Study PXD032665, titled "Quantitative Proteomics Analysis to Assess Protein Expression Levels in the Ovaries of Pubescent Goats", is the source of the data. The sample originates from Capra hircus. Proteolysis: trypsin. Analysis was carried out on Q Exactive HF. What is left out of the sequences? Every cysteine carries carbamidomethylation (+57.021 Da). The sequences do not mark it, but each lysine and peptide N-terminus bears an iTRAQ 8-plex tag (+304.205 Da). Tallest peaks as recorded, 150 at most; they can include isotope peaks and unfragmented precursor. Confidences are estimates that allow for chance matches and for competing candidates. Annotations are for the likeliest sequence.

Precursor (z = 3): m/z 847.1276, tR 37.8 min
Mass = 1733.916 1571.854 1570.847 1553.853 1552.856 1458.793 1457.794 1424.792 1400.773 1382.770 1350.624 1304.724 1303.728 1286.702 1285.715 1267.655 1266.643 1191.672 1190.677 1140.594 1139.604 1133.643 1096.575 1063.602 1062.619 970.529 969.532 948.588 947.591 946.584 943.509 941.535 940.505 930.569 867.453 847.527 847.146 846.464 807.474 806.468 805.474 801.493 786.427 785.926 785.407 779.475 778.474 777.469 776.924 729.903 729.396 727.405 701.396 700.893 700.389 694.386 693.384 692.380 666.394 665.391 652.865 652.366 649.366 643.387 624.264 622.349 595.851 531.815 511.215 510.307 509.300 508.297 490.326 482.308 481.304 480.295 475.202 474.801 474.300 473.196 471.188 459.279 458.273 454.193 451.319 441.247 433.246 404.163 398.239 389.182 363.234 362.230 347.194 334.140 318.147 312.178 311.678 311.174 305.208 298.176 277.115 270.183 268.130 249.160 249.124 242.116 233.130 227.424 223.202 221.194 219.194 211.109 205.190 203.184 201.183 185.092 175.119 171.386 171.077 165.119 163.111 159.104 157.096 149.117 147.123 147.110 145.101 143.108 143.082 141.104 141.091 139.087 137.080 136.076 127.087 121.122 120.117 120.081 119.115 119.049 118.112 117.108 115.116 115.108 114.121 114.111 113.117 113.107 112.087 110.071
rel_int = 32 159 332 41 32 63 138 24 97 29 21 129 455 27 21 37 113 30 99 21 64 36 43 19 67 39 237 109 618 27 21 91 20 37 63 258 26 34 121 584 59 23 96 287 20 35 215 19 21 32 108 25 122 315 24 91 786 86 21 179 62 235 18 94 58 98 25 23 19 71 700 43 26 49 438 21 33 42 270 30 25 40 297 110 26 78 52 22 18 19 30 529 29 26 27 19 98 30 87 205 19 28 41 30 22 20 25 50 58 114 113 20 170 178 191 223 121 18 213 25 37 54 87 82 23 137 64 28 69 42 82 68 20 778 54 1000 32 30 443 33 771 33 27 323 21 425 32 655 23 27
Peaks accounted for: 175.119 [y1 +R] | 458.273 [y4 +P(ox)GL] | 947.591 [y6 +GK] | 474.300 [y6^2+] | 1062.619 [y7 +D] | 531.815 [y7^2+] | 1133.643 [y8 +A] | 1190.677 [y9 +G] | 595.851 [y9^2+] | 1303.728 [y10 +P(ox)] | 652.366 [y10^2+] | 1400.773 [y11 +P] | 700.893 [y11^2+] | 1457.794 [y12 +G] | 729.396 [y12^2+] | 1570.847 [y13 +P(ox)] | 785.926 [y13^2+] | 1733.916 [y14 +Y] | 867.453 [y14^2+] | 362.230 [b1 +G] | 509.300 [b2 +F] | 622.349 [b3 +P(ox)] | 693.384 [b4 +A] | 806.468 [b5 +L] | 969.532 [b6 +Y] | 1139.604 [b8 +P(ox)G] | 441.247 [y4-NH3] | 930.569 [y6-NH3] | 1285.715 [y10-H2O] | 1286.702 [y10-NH3] | 1382.770 [y11-H2O] | 692.380 [y11-NH3^2+] | 1552.856 [y13-H2O] | 776.924 [y13-H2O^2+] | 481.304 [a2] | 665.391 [a4] | 778.474 [a5] | 941.535 [a6] | 143.082 [internal P(ox)G-CO] | 157.096 [internal P(ox)A-CO] | 171.077 [internal P(ox)G] | 185.092 [internal P(ox)A] | 211.109 [internal PP(ox)] | 249.124 [internal YP(ox)-CO] | 268.130 [internal P(ox)GP] | 277.115 [internal YP(ox)] | 298.176 [internal P(ox)AL] | 334.140 [internal YP(ox)G] | 454.193 [internal PP(ox)GAD] | 490.326 [internal GK] | 511.215 [internal PP(ox)GADG] | 846.464 [internal P(ox)GADGK] | 112.087 [imm(R-NH3)] | 136.076 [imm(Y)] | 113.107 [reporter ion] | 113.117 [reporter ion] | 114.111 [reporter ion] | 114.121 [reporter ion] | 115.108 [reporter ion] | 115.116 [reporter ion] | 117.108 [reporter ion] | 118.112 [reporter ion] | 119.115 [reporter ion] | 120.117 [reporter ion] | 121.122 [reporter ion] | 137.080 [imm(Y) 13C] | 363.234 [b1 13C] | 459.279 [y4 13C] | 474.801 [y6^2+ 13C] | 482.308 [a2 13C] | 510.307 [b2 13C] | 652.865 [y10^2+ 13C] | 666.394 [a4 13C] | 694.386 [b4 13C] | 701.396 [y11^2+ 13C] | 729.903 [y12^2+ 13C] | 779.475 [a5 13C] | 786.427 [y13^2+ 13C] | 807.474 [b5 13C] | 948.588 [y6 13C] | 970.529 [b6 13C] | 1191.672 [y9 13C] | 1304.724 [y10 13C] | 1458.793 [y12 13C] | 1553.853 [y13-H2O 13C] | 1571.854 [y13 13C]
Shortlist: {"GFP(ox)ALYP(ox)GPP(ox)GADGKP(ox)GLR": "likely"}